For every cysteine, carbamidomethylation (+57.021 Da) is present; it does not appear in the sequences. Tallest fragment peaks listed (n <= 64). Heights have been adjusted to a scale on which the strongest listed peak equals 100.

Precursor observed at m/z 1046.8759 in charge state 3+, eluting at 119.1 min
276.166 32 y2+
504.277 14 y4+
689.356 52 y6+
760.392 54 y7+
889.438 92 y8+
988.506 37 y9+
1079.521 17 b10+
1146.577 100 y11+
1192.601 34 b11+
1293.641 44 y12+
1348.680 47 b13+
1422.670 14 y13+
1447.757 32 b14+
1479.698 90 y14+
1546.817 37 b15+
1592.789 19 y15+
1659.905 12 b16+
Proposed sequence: GLAQSLNEHEIGVVVLGEFTGVEAGQEVTR (prob. 98%)
Modifications: none
Chemical formula: C136H220N38O47
Backbone bonds with an ion: 15 of 29
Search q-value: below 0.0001
Measured neutral mass: 3137.606 Da

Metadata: The sample analysed here came from Microbacterium sp. The sample: strain: Viu2A. The protease here was trypsin. Mass spectrometer: Q Exactive HF.